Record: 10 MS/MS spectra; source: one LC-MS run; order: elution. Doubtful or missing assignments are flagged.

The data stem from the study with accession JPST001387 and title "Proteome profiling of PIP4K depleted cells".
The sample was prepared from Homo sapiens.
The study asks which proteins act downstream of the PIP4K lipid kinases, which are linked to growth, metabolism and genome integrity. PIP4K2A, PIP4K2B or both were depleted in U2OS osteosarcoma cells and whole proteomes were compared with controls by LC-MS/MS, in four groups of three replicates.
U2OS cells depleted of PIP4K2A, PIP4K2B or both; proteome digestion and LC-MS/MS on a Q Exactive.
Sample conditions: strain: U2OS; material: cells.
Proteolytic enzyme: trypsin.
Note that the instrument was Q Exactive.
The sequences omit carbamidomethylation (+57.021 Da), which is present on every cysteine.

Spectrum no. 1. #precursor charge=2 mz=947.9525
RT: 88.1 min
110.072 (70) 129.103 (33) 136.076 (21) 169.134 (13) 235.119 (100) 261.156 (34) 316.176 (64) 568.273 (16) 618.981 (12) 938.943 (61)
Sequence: HPVSLEQYLMEGSYNK (weak, 60%) / anything else (weak, 40%)
Ion assignments: 110.07 = H immonium; 129.10 = y_1-H2O; 136.08 = Y immonium; 235.12 = b_2; 261.16 = y_2; 316.18 = b_3-H2O; 568.27 = y_5; 938.94 = p-H2O++

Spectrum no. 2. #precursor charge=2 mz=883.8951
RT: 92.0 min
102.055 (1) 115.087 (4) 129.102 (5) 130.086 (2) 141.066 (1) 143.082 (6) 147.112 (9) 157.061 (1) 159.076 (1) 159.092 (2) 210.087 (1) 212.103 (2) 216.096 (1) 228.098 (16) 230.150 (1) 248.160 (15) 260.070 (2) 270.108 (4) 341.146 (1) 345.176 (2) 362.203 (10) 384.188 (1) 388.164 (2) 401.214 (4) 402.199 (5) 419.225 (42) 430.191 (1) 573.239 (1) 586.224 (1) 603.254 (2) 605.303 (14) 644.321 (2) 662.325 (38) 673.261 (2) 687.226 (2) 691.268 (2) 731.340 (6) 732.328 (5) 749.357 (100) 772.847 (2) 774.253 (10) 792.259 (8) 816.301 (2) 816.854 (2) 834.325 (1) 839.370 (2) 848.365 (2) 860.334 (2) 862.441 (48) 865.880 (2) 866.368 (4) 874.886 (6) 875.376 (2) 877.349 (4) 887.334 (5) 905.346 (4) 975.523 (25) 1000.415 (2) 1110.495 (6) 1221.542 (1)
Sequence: unassigned

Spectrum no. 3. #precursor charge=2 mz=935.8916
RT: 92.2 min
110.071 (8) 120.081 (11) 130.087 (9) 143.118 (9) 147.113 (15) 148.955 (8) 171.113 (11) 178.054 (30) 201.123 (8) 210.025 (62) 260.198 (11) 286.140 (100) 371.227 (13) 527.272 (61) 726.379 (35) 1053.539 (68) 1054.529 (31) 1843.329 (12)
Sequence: not identified

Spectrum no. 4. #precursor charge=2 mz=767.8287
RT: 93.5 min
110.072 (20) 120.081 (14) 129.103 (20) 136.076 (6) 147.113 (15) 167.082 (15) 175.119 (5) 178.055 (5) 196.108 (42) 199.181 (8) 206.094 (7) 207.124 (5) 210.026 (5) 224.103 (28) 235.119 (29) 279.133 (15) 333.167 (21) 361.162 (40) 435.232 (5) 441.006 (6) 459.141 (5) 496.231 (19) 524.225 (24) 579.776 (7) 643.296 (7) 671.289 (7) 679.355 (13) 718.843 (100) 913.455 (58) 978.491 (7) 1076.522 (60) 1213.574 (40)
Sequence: no peptide assigned

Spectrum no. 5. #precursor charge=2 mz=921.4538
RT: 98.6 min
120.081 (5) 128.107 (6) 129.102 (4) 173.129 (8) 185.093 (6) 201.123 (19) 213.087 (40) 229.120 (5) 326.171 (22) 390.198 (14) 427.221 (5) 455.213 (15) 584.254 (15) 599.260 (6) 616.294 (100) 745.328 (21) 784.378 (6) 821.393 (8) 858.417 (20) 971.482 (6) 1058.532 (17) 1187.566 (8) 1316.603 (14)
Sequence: VTPDIEESLLEPENEK (very strong, 99%)
Modifications: none
Theoretical neutral mass: 1840.8942 Da
Mass error: -0.6 ppm
Intensity explained: 94%
Ion assignments: 129.10 = y_1-H2O; 173.13 = a_2; 185.09 = internal PD-CO; 201.12 = b_2; 213.09 = internal PD; 229.12 = internal DI; 326.17 = internal PDI; 390.20 = y_3; 455.21 = internal PDIE; 584.25 = internal PDIEE; 599.26 = y_5-NH3; 616.29 = y_5; 745.33 = y_6; 784.38 = b_7; 821.39 = y_14++; 858.42 = y_7; 1058.53 = y_9; 1187.57 = y_10; 1316.60 = y_11

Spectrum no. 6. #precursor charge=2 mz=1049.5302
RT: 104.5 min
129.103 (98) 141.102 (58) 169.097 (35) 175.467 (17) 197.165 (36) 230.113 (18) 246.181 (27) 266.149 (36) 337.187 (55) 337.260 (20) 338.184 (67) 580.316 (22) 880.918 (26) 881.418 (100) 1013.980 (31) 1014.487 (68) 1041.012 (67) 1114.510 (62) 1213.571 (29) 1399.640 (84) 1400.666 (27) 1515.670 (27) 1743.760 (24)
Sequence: KLLTQDWVQENYLEYR (strong, 90%)
Modifications: none
Theoretical neutral mass: 2097.0531 Da
Mass error: -3.5 ppm
Intensity explained: 36%
Ion assignments: 337.26 = b_3-H2O; 338.18 = y_2; 580.32 = y_4; 1041.01 = p-NH3++; 1114.51 = y_8; 1213.57 = y_9; 1399.64 = y_10; 1743.76 = y_13

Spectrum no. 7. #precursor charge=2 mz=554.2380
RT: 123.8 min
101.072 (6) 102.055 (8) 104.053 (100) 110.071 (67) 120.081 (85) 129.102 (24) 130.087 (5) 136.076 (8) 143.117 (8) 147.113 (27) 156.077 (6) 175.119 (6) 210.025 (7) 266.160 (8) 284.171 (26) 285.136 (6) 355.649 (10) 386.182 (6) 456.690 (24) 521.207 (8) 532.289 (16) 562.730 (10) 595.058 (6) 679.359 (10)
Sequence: no confident match

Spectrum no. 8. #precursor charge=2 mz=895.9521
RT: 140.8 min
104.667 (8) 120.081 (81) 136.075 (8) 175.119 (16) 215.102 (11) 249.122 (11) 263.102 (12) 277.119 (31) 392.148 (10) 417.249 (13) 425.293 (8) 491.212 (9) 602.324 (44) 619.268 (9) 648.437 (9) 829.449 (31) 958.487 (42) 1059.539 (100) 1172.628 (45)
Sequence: VDFEQLTENLGQLER (very strong, 99%)
Modifications: none
Theoretical neutral mass: 1789.8846 Da
Mass error: +2.8 ppm
Intensity explained: 92%
Ion assignments: 120.08 = F immonium; 175.12 = y_1; 215.10 = b_2; 249.12 = internal FE-CO; 263.10 = internal DF; 277.12 = internal FE; 417.25 = y_3; 491.21 = b_4; 602.32 = y_5; 619.27 = b_5; 829.45 = y_7; 958.49 = y_8; 1059.54 = y_9; 1172.63 = y_10

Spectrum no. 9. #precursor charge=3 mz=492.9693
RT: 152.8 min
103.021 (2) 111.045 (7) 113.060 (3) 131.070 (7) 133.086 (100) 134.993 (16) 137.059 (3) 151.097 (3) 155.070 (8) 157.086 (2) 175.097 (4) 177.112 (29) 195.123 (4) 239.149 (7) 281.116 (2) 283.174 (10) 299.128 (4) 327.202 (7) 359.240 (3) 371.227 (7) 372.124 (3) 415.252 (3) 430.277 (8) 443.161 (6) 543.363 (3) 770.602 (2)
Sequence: no reliable match

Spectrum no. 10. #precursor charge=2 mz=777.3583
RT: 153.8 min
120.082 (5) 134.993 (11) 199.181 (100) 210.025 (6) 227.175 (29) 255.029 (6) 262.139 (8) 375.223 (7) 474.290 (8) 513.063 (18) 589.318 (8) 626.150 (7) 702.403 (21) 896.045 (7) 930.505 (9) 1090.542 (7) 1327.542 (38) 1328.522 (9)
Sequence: IISQNCCSAPAGLY (weak, 60%) / anything else (weak, 40%)
Ion assignments: 199.18 = a_2; 227.18 = b_2; 1327.54 = y_12